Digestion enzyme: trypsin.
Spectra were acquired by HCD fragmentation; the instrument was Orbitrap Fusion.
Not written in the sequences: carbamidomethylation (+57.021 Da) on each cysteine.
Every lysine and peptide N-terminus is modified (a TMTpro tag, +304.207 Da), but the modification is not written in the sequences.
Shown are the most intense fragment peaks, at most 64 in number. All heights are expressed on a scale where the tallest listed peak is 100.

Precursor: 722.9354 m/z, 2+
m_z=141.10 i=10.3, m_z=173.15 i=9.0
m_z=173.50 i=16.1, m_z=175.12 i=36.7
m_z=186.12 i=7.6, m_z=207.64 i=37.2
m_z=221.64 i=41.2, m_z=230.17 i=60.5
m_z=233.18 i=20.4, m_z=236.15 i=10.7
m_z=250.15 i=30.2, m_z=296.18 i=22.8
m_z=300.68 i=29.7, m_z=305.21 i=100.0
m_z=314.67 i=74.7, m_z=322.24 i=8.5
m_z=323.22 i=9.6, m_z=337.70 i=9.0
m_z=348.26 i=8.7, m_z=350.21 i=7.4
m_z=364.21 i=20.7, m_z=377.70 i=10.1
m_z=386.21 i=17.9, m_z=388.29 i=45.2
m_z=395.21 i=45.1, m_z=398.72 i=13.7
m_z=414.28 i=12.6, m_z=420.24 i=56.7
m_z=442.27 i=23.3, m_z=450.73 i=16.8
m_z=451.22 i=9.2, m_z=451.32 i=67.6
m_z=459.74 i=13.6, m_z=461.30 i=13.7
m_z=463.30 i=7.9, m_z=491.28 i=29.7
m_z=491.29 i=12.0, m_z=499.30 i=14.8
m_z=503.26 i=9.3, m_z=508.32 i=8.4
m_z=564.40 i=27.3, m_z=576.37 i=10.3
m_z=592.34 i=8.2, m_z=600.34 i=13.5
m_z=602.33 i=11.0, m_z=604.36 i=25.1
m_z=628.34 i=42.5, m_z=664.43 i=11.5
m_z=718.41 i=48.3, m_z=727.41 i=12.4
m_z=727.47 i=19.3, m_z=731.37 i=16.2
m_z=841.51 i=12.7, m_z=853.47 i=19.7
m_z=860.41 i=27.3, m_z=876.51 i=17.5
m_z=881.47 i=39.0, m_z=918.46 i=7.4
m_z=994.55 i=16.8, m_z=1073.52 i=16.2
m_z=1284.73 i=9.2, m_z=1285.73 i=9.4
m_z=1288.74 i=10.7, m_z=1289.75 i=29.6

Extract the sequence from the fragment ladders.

Converting the precursor at m/z 722.9354 (2+) to neutral mass gives 1443.856 Da.

y series (read from the C-terminus; start 19.018, water plus a proton):
y1 451.32: +432.30 = K(+304.21)
y2 564.40: +113.08 = L/I
y3 727.47: +163.07 = Y
y4 841.51: +114.04 = N
From the end of the y ladder to the whole peptide (MH+): 603.35 = a gap that fits L/I + W, after taking off the terminal +304.21 (order open)

The b series goes from the N-terminus, and its starting value is a proton (1.007):
b1 420.24: +419.23 = D with the terminal +304.21
b2 491.28: +71.04 = A
b3 604.36: +113.08 = L/I
b4 718.41: +114.05 = N
b5 881.47: +163.06 = Y
b6 994.55: +113.08 = L/I
Beyond the last b ion, up to the whole peptide (MH+, less water): 432.30 = K(+304.21)

The assignment is DALNYLK, and calculation gives its mass as 1443.858 Da. Note that the steps do not separate L from I.

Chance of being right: 99%
Fragment matches: intact tag = 305.21, y1 = 451.32, b1 = 420.24, b4 = 718.41, b5 = 881.47, b2 = 491.28, y2 = 564.40, b3 = 604.36, a5 = 853.47, y3 = 727.47, b6 = 994.55, y4 = 841.51, a3 = 576.37